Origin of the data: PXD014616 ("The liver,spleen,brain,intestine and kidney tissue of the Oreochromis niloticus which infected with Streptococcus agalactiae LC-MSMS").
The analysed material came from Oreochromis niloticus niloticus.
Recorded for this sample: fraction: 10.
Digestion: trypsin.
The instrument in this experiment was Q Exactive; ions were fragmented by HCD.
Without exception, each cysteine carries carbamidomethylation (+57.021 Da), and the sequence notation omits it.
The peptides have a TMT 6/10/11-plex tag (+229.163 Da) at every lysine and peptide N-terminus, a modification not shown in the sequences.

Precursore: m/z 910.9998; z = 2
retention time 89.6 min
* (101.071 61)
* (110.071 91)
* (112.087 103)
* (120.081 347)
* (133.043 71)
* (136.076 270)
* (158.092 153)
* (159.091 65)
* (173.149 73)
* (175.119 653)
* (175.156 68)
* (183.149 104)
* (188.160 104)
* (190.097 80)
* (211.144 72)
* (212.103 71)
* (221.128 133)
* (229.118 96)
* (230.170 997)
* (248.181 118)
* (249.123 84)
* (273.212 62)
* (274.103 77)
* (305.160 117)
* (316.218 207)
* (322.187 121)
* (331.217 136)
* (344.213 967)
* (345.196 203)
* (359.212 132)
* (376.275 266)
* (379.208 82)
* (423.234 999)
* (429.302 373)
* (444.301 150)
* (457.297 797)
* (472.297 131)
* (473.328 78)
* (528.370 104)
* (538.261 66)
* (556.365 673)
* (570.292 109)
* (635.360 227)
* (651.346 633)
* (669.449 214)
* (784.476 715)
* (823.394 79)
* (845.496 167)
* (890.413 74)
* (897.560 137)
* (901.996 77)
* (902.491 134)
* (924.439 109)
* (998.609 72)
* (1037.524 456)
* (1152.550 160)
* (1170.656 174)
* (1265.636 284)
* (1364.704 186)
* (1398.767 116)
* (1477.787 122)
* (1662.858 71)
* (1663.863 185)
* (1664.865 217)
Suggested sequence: NLVLDLTGDLDTFR
ID confidence: 0.99
Formula: C78[13C]4H134N19[15N]O26
Calculated monoisotopic mass: 1819.9883 Da
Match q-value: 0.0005
From protein: Rho GDP-dissociation inhibitor 1 (ARHGDIA, A0A669ESU4)
Protein positions: 86-99
Protein's organism: Oreochromis niloticus
Measured neutral mass: 1819.985 Da
Order not fixed by the main ion series: G8-D9
What each peak is: 175.119 [y(1)]; 322.187 [y(2)]; 423.234 [y(3)]; 538.261 [y(4)]; 651.346 [y(5)]; 823.394 [y(7)]; 924.439 [y(8)]; 1037.524 [y(9)]; 1152.550 [y(10)]; 1265.636 [y(11)]; 1364.704 [y(12)]; 1477.787 [y(13)]; 344.213 [b(1)]; 457.297 [b(2)]; 556.365 [b(3)]; 669.449 [b(4)]; 784.476 [b(5)]; 897.560 [b(6)]; 998.609 [b(7)]; 1170.656 [b(9)]; 1398.767 [b(11)]; 158.092 [y(1)-NH3]; 305.160 [y(2)-NH3]; 316.218 [a(1)]; 429.302 [a(2)]; 528.370 [a(3)]; 901.996 [p-H2O++]; 902.491 [p-NH3++]; 221.128 [TF-CO internal]; 229.118 [LD internal]; 249.123 [TF internal]; 274.103 [TGD internal]; 112.087 [immonium R-NH3]; 120.081 [immonium F]; 230.170 [intact tag]